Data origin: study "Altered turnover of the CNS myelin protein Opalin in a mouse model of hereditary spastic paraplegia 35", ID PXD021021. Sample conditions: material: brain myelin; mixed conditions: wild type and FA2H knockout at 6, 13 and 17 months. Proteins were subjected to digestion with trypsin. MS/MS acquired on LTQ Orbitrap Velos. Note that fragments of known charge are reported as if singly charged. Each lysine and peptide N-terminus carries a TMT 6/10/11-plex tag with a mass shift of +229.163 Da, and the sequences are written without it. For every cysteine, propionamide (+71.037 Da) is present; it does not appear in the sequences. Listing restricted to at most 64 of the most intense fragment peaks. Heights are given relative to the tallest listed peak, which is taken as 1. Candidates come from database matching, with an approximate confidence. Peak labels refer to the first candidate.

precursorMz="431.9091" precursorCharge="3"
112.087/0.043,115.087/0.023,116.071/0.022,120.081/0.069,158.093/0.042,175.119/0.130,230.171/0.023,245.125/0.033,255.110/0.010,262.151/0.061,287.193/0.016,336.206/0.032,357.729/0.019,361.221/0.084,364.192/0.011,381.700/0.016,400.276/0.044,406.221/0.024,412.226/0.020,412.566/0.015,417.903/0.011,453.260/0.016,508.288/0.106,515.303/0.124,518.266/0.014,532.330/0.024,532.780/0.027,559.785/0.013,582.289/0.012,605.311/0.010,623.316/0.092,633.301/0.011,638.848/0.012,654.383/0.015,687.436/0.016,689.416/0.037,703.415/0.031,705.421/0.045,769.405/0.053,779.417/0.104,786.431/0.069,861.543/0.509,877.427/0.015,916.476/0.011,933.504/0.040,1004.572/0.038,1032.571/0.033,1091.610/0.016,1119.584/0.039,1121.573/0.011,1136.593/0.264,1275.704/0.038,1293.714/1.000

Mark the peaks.
y1 +R 175.119; y2 +S 262.151; y3 +V 361.221; y4 +F 508.288; y5 +D 623.316; y6 +R 779.417; b1 +G 287.193; b2 +L 400.276; b3 +D 515.303; b4²⁺ +R 336.206; b5 +D 786.431; b6 +F 933.504; b7 +V 1032.571; y1-NH3 158.093; y2-NH3 245.125; y5-H2O 605.311; y6-NH3²⁺ 381.700; b4-NH3 654.383; b5-NH3 769.405; b6-NH3 916.476; a7 1004.572; prec 1293.714; imm. R-NH3 112.087; imm. F 120.081; whole tag 230.171

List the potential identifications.
GLDRDFVSR, 99%

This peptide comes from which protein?
Tight junction protein 2 (Tjp2, Q9Z0U1), residues 198 to 206.